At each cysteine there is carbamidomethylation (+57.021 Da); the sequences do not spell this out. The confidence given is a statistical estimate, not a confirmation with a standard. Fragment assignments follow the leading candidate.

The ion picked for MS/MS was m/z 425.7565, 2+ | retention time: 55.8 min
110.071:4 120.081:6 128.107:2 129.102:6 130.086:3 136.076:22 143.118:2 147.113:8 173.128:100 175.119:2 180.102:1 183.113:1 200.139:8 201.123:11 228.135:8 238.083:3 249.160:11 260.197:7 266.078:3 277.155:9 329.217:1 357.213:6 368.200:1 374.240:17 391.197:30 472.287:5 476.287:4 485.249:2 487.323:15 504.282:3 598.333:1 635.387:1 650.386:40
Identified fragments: y1 (147.113), y2 (260.197), y3 (374.240), y4 (487.323), y5 (650.386), b2 (201.123), y1-H2O (129.102), y1-NH3 (130.086), y3-NH3 (357.213), b2-H2O (183.113), a2 (173.128), int. IN-CO (200.139), int. IN (228.135), int. LY-CO (249.160), int. LY (277.155), int. YIN (391.197), int. LYIN (504.282), Imm-Y (136.076)
Matches:
1. SLYINIK | very strong, 98%
Mods: none
Molecular formula: C40H67N9O11
Monoisotopic mass: 849.4960 Da
Error: +2.9 ppm
Backbone bonds with an ion: 5 of 6
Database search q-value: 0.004

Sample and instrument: Protein digestion was performed with trypsin. Fragmentation was carried out by HCD, with Orbitrap Exploris 480 as the instrument.